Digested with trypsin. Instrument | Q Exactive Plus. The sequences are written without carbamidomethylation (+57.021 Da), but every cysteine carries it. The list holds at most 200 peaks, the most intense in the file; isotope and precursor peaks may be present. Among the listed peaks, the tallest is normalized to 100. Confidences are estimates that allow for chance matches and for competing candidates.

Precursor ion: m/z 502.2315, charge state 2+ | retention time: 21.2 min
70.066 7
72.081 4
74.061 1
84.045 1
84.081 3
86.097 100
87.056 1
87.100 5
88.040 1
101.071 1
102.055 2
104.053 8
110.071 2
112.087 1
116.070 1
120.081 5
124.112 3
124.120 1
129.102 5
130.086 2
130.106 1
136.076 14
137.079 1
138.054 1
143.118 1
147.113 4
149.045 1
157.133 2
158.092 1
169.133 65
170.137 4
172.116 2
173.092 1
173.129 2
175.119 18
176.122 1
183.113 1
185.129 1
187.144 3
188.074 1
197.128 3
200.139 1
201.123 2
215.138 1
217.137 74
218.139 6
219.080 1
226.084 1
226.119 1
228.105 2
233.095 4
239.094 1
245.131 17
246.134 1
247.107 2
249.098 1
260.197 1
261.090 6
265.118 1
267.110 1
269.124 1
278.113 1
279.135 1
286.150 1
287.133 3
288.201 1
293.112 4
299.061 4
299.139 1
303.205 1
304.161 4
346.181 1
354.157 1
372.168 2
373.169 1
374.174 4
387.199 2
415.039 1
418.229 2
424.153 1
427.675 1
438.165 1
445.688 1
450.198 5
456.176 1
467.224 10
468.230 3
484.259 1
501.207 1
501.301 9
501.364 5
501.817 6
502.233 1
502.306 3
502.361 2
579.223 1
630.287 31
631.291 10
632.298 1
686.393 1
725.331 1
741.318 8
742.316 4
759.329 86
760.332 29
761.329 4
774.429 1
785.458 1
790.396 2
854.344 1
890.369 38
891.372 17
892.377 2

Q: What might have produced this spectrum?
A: IMEYYER - 99%

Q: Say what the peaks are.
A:
- y1+, 175.119
- y2+, 304.161
- y3+, 467.224
- y4+, 630.287
- y5+, 759.329
- y6+, 890.369
- y6++, 445.688
- b2+, 245.131
- b3+, 374.174
- y1-NH3+, 158.092
- y2-H2O+, 286.150
- y2-NH3+, 287.133
- y3-NH3+, 450.198
- y5-H2O+, 741.318
- a2+, 217.137
- a3+, 346.181
- parent++, 502.233
- int(ME-CO), 233.095
- int(ME), 261.090
- int(EY-CO), 265.118
- int(EY), 293.112
- int(MEY), 424.153
- int(EYY-H2O), 438.165
- int(EYY), 456.176
- Imm-E-H2O, 84.045
- Imm-L/I, 86.097
- Imm-E, 102.055
- Imm-M, 104.053
- Imm-R-NH3, 112.087
- Imm-Y, 136.076
- Imm-L/I isotope, 87.100
- Imm-Y isotope, 137.079
- y1+ isotope, 176.122
- a2+ isotope, 218.139
- b2+ isotope, 246.134
- y3+ isotope, 468.230
- y4+ isotope, 631.291
- y4+ 2nd isotope, 632.298
- y5-H2O+ isotope, 742.316
- y5+ isotope, 760.332
- y5+ 2nd isotope, 761.329
- y6+ isotope, 891.372
- y6+ 2nd isotope, 892.377

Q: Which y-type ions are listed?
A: y1, y2, y3, y4, y5 and y6.

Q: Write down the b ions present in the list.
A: b2 and b3.

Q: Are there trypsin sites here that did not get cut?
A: There are none.